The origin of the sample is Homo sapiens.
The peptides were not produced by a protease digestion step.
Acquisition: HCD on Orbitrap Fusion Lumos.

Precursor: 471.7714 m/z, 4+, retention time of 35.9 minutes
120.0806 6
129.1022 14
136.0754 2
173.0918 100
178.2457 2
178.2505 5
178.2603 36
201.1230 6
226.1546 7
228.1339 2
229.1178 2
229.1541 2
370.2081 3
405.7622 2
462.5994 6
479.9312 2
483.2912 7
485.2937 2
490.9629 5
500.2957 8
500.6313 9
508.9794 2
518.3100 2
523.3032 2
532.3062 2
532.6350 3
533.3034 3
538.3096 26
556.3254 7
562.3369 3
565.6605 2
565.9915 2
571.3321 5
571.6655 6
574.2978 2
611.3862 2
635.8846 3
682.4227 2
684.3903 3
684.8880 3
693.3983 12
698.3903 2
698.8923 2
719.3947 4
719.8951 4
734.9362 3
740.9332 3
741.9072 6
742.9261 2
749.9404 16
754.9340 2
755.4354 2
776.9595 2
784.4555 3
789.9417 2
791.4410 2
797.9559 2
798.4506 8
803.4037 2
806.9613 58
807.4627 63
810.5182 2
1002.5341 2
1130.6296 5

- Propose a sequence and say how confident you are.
  SGPKIKAKKQGFDLNVPG
Estimated probability: 99%

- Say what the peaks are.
  173.0918 is y2, 370.2081 is b4, 483.2912 is b5, 611.3862 is b6, 682.4227 is b7, 810.5182 is b8, 405.7622 is b8++, 635.8846 is b12++, 693.3983 is b13++, 462.5994 is b13+++, 749.9404 is b14++, 500.2957 is b14+++, 806.9613 is b15++, 538.3096 is b15+++, 571.3321 is b16+++, 684.3903 is b13-H2O++, 684.8880 is b13-NH3++, 740.9332 is b14-H2O++, 797.9559 is b15-H2O++, 798.4506 is b15-NH3++, 201.1230 is int DL-CO, 226.1546 is int PK, 228.1339 is int LN, 229.1178 is int DL, 120.0806 is imm(F), 500.6313 is b14+++ 13C, 571.6655 is b16+++ 13C, 807.4627 is b15++ 13C

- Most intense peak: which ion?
  The signal at m/z 173.0918 is annotated y2: the last 2 residues (PG), charge 1+.

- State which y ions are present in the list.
  y2.

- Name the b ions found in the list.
  b4, b5, b6, b7, b8, b12, b13, b14, b15 and b16.

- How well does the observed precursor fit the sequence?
  The expected m/z is 471.7730, making the error -3.4 ppm.